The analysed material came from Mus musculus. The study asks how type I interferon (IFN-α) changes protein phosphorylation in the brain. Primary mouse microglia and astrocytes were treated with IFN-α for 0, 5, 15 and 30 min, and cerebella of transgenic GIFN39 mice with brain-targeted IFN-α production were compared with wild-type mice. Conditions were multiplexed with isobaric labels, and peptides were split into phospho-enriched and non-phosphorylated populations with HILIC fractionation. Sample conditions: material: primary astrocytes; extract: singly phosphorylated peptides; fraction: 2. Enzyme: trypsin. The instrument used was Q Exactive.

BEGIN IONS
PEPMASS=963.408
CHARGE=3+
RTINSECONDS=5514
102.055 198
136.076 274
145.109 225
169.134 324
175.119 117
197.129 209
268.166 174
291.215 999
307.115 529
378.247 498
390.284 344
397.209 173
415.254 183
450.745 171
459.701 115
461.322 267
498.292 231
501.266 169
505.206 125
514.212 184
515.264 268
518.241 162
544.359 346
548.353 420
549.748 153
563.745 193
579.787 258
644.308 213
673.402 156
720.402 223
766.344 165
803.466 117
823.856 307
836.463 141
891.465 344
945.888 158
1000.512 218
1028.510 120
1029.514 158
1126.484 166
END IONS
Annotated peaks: y1 (291.215) | y4-CH4SO (544.359) | y2 (390.284) | b13-H3PO4^2+ (823.856) | imm(Y) (136.076) | b8-H3PO4^2+ (515.264) | y3 (461.322) | b9-H3PO4^2+ (579.787) | whole tag (145.109) | b10-H3PO4^2+ (644.308) | imm(E) (102.055) | b2 (415.254) | b7-H3PO4^2+ (450.745) | b12-H3PO4^2+ (766.344) | y14^2+ (945.888) | y5-CH4SO (673.402) | y6-CH4SO (836.463)
First choice: (itraq4)-NRPGYVS(ph)EEEEDDEDYEM(ox)AVK(itraq4)
Match confidence: almost certain
Also possible: none close
Mods: an iTRAQ 4-plex tag on the N-terminus, phosphorylation on S7, oxidation on M18 and an iTRAQ 4-plex tag on K21 | Chemical formula: C112[13C]6H179N28[15N]2O50PS | Theoretical neutral mass: 2887.1987 Da | Explained intensity: 48% | Protein: E3 SUMO-protein ligase RanBP2 (Ranbp2, Q9ERU9) | Protein positions: 2499-2519 | Measured neutral mass: 2887.202 Da